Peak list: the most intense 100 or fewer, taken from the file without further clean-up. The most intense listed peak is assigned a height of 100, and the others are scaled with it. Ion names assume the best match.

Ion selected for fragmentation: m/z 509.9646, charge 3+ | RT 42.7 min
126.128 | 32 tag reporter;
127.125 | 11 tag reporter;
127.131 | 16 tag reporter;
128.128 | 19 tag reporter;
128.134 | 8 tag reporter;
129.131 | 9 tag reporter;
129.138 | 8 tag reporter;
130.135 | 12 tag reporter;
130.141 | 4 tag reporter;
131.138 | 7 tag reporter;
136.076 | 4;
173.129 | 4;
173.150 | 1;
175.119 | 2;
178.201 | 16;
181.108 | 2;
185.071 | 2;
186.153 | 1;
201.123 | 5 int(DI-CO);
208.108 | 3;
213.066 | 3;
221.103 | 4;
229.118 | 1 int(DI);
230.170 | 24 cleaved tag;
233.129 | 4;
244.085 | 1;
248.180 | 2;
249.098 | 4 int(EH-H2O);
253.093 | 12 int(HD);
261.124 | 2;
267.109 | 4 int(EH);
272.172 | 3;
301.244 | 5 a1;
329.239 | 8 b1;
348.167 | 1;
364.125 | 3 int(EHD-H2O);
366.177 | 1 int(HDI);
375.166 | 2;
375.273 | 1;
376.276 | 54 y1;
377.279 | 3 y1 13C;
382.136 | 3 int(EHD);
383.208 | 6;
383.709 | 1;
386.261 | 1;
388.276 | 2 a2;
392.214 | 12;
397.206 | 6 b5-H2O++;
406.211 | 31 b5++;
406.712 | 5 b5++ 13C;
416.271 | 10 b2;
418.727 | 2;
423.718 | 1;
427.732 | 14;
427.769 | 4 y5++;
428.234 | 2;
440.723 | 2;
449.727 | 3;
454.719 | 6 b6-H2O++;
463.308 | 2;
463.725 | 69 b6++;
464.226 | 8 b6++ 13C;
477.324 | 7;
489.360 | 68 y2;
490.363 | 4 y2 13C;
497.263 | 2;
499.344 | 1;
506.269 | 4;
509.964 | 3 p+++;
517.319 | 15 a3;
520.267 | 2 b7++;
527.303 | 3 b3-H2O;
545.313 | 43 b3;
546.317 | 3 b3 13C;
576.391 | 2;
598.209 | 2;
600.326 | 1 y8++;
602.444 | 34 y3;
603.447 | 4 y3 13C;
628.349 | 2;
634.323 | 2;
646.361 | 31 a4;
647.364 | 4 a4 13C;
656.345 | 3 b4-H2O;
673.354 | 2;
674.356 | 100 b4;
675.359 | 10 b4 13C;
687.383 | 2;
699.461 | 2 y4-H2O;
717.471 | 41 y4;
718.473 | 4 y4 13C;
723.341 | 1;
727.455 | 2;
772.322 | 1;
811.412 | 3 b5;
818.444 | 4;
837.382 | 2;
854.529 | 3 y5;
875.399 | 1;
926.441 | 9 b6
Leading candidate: [TMT6plex]-VSEEHDILK[TMT6plex] - secure, 99%
Formula: C62[13C]8H116N14[15N]2O21; Matched intensity: 85%; Backbone bonds with an ion: 8 of 8; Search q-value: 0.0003; Protein match: Hematopoietic lineage cell-specific protein (Hcls1, P49710); Residues: 61-69; Species: Mus musculus; Order taken from the database: none

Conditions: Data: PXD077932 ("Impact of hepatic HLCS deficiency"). The sample was obtained from Mus musculus. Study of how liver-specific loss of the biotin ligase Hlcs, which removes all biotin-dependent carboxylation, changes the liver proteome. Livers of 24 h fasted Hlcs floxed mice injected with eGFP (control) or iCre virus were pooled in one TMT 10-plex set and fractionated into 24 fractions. Sample conditions: run type: fraction series; material: liver; genotype: Hlcs floxed; time: 24 h fasted; tmt mix: eGFP-injected control and iCre-injected Hlcs liver knockout; fraction: 16. The digesting enzyme was trypsin. Instrument: Orbitrap Fusion Lumos (fragmentation by HCD).